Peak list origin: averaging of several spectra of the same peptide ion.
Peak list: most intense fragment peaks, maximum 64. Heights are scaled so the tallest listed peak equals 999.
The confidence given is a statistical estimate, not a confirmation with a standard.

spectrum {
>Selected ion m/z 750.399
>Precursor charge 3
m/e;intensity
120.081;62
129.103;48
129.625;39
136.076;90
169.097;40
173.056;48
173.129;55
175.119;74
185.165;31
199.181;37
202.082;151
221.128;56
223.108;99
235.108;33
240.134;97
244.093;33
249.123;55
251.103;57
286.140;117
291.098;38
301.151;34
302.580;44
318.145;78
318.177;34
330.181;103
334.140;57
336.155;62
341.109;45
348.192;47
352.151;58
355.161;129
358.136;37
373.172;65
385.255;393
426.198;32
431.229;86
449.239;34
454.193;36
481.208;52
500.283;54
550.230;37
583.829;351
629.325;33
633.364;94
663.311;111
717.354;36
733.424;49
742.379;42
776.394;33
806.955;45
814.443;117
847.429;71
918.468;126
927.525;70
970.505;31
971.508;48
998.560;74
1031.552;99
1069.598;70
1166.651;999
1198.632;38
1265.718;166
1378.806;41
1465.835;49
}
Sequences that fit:
1. DGISYTFSIVPAALGKEDPIR (near certain, 99%)
Mods: none | Molecular formula: C102H161N25O32 | Theoretical neutral mass: 2248.1739 Da | Backbone bonds with an ion: 16 of 20 | Residues whose order the peaks leave open: D1-G2, Y5-T6, G15-K16, P19-I20
Fragment ions: 120.081 = immonium F; 136.076 = immonium Y; 169.097 = internal PA; 173.056 = b(2); 175.119 = y(1); 221.128 = internal TF-CO; 223.108 = internal SY-CO; 235.108 = internal FS; 240.134 = internal PAA; 249.123 = internal TF; 251.103 = internal SY; 286.140 = b(3); 318.145 = internal TFS-H2O; 330.181 = internal FSI-H2O; 334.140 = internal SYT-H2O; 336.155 = internal TFS; 348.192 = internal FSI; 352.151 = internal SYT; 355.161 = b(4)-H2O; 373.172 = b(4); 385.255 = y(3); 449.239 = internal TFSI; 500.283 = y(4); 583.829 = y(11)^2; 629.325 = y(5); 633.364 = y(12)^2; 733.424 = y(14)^2; 806.955 = y(15)^2; 814.443 = y(7); 927.525 = y(8); 998.560 = y(9); 1069.598 = y(10); 1166.651 = y(11); 1265.718 = y(12); 1378.806 = y(13); 1465.835 = y(14)

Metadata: Species of origin: Escherichia coli. The fragments were produced by HCD.